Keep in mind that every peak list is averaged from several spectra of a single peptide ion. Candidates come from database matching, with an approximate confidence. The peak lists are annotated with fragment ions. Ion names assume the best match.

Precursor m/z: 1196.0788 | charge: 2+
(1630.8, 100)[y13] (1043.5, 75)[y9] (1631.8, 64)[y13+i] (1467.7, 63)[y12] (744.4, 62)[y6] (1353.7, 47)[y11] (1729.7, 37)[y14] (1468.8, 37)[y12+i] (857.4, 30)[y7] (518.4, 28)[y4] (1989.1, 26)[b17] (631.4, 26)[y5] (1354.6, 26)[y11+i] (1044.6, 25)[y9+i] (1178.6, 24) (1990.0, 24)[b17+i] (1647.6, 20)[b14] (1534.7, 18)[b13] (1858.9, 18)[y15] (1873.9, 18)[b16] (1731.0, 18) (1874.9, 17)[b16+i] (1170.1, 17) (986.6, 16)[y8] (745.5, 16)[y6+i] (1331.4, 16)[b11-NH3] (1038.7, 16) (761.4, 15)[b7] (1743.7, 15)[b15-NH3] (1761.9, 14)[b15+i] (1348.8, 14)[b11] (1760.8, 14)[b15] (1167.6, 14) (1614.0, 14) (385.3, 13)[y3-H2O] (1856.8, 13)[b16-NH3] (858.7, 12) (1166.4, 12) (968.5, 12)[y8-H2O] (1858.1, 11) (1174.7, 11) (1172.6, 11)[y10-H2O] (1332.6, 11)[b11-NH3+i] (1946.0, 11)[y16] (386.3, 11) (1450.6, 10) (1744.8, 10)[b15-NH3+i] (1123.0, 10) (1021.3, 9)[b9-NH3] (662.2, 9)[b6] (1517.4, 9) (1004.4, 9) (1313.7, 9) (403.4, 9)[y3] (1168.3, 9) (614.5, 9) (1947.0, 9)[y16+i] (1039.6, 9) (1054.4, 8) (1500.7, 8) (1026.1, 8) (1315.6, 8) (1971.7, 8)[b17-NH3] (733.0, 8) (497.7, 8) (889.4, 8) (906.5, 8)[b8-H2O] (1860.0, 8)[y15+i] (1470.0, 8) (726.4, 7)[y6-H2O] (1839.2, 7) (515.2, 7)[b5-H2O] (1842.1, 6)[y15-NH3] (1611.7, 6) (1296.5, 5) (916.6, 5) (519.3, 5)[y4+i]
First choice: FPNSSEVYNYFGEILLDQQK, 99%
PTMs: none; Formula: C110H159N25O35; Calculated monoisotopic mass: 2390.1430 Da; Protein's organism: Schizosaccharomyces pombe

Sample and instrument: Biological source: Schizosaccharomyces pombe. Fragmentation type: CID. Low-resolution MS/MS; allow 0.5 m/z on fragment masses.